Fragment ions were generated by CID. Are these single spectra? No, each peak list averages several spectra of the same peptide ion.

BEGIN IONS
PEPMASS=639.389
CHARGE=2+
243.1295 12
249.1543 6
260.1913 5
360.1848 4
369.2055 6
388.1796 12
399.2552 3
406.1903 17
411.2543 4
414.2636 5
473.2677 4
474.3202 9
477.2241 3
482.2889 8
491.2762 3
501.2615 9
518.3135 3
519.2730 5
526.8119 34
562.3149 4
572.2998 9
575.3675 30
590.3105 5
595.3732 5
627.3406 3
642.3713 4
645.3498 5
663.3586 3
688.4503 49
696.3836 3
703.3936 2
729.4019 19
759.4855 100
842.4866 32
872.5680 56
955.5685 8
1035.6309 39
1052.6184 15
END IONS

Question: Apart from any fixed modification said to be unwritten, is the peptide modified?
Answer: No modification to report.

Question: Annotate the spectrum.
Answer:
260.1913	y2
474.3202	y4
575.3675	y5
688.4503	y6
759.4855	y7
872.5680	y8
1035.6309	y9
518.3135	y9 2+
243.1295	b2
406.1903	b3
519.2730	b4
590.3105	b5
703.3936	b6
388.1796	b3-H2O
501.2615	b4-H2O
572.2998	b5-H2O
491.2762	a4
562.3149	a5
399.2552	int LAIT

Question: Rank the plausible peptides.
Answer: ELYLAITTILK (firm, 99%)

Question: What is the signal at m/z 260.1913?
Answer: What appears at m/z 260.1913 is y2, namely the last 2 residues (LK), charge 1+.

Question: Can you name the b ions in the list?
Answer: b2, b3, b4, b5 and b6.

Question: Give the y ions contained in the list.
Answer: y2, y4, y5, y6, y7, y8 and y9.